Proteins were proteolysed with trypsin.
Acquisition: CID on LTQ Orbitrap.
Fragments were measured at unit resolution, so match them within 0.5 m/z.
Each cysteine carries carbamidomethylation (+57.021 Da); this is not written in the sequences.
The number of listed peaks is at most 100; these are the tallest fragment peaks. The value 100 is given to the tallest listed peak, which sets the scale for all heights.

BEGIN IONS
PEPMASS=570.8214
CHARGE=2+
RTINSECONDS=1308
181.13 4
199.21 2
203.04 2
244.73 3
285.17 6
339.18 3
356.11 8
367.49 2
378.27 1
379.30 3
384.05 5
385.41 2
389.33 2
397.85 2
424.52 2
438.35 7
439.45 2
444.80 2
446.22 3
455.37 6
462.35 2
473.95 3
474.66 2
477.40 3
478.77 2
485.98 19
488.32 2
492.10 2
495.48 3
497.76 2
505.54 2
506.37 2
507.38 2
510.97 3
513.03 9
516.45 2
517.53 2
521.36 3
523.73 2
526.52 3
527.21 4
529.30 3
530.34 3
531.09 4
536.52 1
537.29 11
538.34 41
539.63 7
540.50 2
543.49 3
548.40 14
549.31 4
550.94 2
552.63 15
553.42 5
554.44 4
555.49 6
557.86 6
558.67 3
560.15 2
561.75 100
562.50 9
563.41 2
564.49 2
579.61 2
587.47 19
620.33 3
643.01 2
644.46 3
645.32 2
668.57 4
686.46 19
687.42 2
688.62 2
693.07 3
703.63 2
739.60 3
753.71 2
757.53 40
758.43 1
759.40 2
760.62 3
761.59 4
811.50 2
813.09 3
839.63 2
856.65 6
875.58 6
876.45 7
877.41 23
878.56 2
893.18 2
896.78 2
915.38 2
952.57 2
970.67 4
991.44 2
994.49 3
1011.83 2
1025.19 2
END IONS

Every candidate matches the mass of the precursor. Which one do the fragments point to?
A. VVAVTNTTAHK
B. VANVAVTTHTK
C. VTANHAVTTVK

B, namely VANVAVTTHTK. A count of matched b and y ions gives 4 for A, 16 for B and 7 for C.

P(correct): 0.99
Annotation: parent-H2O++ at 561.75; y7 at 757.53; y5 at 587.47; y6 at 686.46; y9++ at 485.98; b6-NH3 at 537.29; b5-NH3 at 438.35; y8 at 856.65; b5 at 455.37; b9-H2O at 875.58; b3 at 285.17; y9 at 970.67; b10 at 994.49; b5-NH3 M+1 at 439.45; y6 M+1 at 687.42; y7 M+1 at 758.43